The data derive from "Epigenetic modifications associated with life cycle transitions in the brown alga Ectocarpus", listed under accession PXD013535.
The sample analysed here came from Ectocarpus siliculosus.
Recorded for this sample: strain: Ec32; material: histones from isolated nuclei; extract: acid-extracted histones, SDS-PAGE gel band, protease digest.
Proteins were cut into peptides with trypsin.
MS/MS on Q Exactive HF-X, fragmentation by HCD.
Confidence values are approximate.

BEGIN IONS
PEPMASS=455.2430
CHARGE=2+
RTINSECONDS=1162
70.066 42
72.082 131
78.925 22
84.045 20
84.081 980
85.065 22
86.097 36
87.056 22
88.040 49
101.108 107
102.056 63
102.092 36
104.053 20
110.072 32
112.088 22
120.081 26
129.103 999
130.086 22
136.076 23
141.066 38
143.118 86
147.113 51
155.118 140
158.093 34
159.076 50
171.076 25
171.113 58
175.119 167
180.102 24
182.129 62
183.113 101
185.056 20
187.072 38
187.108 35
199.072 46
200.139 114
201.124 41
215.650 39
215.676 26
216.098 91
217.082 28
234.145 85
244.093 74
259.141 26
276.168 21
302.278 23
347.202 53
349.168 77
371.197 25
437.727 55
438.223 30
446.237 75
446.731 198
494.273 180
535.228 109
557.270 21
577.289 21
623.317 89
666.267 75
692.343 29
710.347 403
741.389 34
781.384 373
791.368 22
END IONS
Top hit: KASEFATR
Assignment confidence: firm, 99%
PTMs: none | Chemical formula: C39H64N12O13 | Theoretical neutral mass: 908.4716 Da | Mass error: -0.1 ppm | Explained intensity: 52% | Backbone bonds with an ion: 7 of 7 | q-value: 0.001 | From protein: 60S ribosomal protein L31 (Esi_0141_0063, D8LF70) | Residues: 6-13 | Precursor neutral mass: 908.471 Da | Residues the ladder does not order: none
Fragment annotation:
84.081  imm. K-NH3
710.347  y6
781.384  y7
446.731  precursor-NH3++
494.273  y4
175.119  y1
200.139  b2
101.108  a1
183.113  b2-NH3
623.317  y5
446.237  precursor-H2O++
102.056  imm. E
182.129  b2-H2O
347.202  y3
158.093  y1-NH3
692.343  y6-H2O
120.081  imm. F
259.141  y2-NH3
112.088  imm. R-NH3
276.168  y2
84.045  imm. E-H2O